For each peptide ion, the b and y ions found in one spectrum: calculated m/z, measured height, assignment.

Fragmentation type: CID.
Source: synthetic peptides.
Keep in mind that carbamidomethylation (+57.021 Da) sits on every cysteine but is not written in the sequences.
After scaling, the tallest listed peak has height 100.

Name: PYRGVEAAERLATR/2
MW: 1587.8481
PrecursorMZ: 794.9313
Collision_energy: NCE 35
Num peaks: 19
417.224 7 b3
460.288 10 y4
565.291 5 b10(2+)
573.314 2 b5
586.823 10 y11(2+)
616.389 19 y5
657.352 5 b12(2+)
664.873 7 y12(2+)
702.357 31 b6
707.875 38 b13(2+)
746.405 7 y13(2+)
773.394 100 b7
844.431 5 b8
887.506 19 y8
973.474 33 b9
1016.548 5 y9
1129.575 2 b10
1172.638 10 y11
1414.744 2 b13

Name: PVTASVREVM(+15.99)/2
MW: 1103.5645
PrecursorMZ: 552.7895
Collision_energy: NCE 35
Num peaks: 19
166.053 7 y1
197.128 20 b2
265.122 3 y2
298.176 14 b3
325.171 2 y5(2+)
369.213 8 b4
420.732 4 b8(2+)
454.729 3 y8(2+)
456.245 14 b5
470.267 14 b9(2+)
504.263 1 y9(2+)
649.334 16 y5
711.415 4 b7
736.366 35 y6
807.403 24 y7
840.457 6 b8
908.451 100 y8
939.526 27 b9
1007.519 4 y9

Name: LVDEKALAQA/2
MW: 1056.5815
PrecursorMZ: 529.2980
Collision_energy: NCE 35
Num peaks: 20
213.160 26 b2
218.114 10 y2
289.151 21 y3
328.187 8 b3
385.226 1 b7(2+)
402.235 4 y4
420.745 4 b8(2+)
423.222 2 y8(2+)
457.229 9 b4
473.272 13 y5
484.774 100 b9(2+)
585.324 7 b5
601.367 8 y6
656.361 6 b6
730.409 7 y7
769.445 38 b7
840.483 30 b8
845.436 85 y8
944.505 2 y9
968.541 1 b9

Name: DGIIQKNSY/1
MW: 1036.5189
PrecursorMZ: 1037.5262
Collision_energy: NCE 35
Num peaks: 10
399.224 12 b4
511.251 35 y4
527.282 15 b5
639.310 31 y5
655.377 11 b6
752.394 53 y6
769.420 49 b7
856.452 65 b8
865.478 4 y7
922.499 100 y8

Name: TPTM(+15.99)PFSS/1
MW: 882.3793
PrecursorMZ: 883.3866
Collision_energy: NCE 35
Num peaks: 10
300.155 2 b3
340.150 1 y3
437.203 70 y4
447.191 100 b4
544.244 4 b5
584.238 17 y5
685.286 11 y6
691.312 34 b6
778.344 29 b7
782.339 12 y7

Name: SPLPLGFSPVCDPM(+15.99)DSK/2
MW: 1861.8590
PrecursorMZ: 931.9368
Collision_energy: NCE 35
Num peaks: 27
298.176 2 b3
484.197 2 y8(2+)
508.313 4 b5
565.334 3 b6
593.260 37 y5
708.287 5 y6
712.403 9 b7
734.826 1 y13(2+)
783.352 100 y14(2+)
799.435 9 b8
839.894 19 y15(2+)
868.318 10 y7
888.421 3 y16(2+)
896.488 1 b9
967.386 1 y8
995.556 4 b10
1064.439 34 y9
1151.471 30 y10
1155.587 3 b11
1270.614 32 b12
1298.539 10 y11
1355.561 17 y12
1468.645 2 y13
1565.697 15 y14
1629.729 7 b15
1678.781 1 y15
1716.761 1 b16

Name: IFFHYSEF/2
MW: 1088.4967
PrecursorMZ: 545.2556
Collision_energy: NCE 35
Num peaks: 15
166.086 24 y1
261.160 6 b2
295.129 11 y2
341.645 1 y5(2+)
382.161 2 y3
398.195 7 b6(2+)
415.179 1 y6(2+)
462.716 100 b7(2+)
488.714 4 y7(2+)
682.283 2 y5
708.350 3 b5
795.382 50 b6
829.352 20 y6
924.425 80 b7
976.420 4 y7

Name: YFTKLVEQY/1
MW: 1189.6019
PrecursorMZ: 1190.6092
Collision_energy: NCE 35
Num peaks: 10
412.187 5 b3
540.282 10 b4
651.335 7 y5
653.366 42 b5
752.434 100 b6
779.430 16 y6
880.477 20 y7
881.477 94 b7
1009.535 100 b8
1027.546 7 y8